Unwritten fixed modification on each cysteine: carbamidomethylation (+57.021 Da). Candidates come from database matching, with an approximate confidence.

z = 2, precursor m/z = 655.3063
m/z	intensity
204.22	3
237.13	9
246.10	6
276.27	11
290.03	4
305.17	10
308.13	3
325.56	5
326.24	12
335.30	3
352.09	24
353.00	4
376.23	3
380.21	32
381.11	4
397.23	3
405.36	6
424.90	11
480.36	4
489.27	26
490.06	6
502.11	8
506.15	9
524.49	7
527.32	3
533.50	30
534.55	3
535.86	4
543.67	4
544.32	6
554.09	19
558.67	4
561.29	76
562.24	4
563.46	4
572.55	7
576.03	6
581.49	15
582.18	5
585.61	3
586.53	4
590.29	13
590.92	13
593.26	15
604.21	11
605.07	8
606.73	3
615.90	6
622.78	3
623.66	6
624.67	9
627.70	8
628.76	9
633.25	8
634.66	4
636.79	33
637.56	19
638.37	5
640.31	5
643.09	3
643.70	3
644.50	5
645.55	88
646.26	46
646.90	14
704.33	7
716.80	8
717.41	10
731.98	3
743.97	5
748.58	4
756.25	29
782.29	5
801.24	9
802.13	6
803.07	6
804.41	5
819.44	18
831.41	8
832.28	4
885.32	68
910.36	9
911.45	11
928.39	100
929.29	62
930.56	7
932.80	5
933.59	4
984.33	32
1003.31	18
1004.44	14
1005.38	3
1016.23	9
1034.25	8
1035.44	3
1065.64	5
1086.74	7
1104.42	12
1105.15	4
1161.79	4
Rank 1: TSHVEYSTETR
How sure: 0.99
Mods: none; Elemental formula: C54H84N16O22; Calculated mass: 1308.5946 Da; Matched intensity: 30%; Bonds covered: 7 of 10; Protein match: Elongation factor Tu (tuf, A0A2T5IP87); Precursor neutral mass: 1308.598 Da; Stretches of unproven order: T1-S2, T8-E9, T10-R11
Interpreted peaks:
276.27,y2
506.15,y4
593.26,y5
756.25,y6
885.32,y7
984.33,y8
561.29,y9^2+
326.24,b3
424.90,b4
554.09,b5
717.41,b6
804.41,b7
1034.25,b9
1104.42,y9-NH3
308.13,b3-H2O
1016.23,b9-H2O
397.23,a4
646.26,parent-H2O^2+
1035.44,b9 isotope

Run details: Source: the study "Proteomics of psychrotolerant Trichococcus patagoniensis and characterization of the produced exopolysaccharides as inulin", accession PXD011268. Taxonomy: Trichococcus patagoniensis. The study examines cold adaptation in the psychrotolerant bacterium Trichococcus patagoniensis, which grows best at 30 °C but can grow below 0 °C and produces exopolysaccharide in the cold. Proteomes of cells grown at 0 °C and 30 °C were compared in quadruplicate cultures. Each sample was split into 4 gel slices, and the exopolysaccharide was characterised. Recorded for this sample: strain: DSM 18806T; material: cells; treatment: growth at 30 °C; extract: French press lysate, in-gel tryptic digest; fraction: gel slice b. Enzyme used for proteolysis: trypsin. MS instrument: LTQ Orbitrap | fragmentation: CID. Low-resolution MS/MS; allow 0.5 m/z on fragment masses.